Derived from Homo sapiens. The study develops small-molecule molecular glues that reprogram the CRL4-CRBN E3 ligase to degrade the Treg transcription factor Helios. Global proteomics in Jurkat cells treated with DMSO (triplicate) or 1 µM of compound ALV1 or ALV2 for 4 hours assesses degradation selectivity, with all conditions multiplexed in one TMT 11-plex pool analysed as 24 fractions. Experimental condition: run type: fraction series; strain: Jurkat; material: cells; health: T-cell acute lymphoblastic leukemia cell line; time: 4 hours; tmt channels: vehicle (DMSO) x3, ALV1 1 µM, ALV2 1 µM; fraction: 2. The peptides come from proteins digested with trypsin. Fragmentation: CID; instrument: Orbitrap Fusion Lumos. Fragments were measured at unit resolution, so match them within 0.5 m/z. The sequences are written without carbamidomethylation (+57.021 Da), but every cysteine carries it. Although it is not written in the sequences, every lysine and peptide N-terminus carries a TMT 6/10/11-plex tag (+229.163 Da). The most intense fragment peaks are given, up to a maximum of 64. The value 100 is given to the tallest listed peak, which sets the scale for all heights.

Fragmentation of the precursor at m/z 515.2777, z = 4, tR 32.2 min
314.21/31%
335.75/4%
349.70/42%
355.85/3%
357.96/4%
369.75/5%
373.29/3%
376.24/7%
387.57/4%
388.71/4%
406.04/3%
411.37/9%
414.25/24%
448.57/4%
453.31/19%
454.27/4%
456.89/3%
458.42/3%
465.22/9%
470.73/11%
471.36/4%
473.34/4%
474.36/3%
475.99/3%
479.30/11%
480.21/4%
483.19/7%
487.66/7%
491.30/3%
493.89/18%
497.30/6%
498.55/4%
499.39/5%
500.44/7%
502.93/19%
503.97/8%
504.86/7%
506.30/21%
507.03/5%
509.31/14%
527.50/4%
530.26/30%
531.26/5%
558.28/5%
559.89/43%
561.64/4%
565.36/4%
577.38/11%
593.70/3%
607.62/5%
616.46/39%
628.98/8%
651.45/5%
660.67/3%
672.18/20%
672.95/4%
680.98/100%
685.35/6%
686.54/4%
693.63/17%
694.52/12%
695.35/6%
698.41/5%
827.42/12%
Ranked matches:
* EGNPAEINVERDEK [0.99]
Molecular formula: C81[13C]8H146N22[15N]2O31
Bond coverage: 7 of 13
Species: Homo sapiens
Neutral mass: 2057.082 Da
Assignments: y1 (376.24); y5^2 (453.31); y6^2 (502.93); y7^2 (559.89); y8^2 (616.46); y8^3 (411.37); y9^2 (680.98); b3 (530.26); b5 (698.41); b5^2 (349.70); b6 (827.42); b6^2 (414.25); b7^2 (470.73); b9^2 (577.38); b3 iso1 (531.26)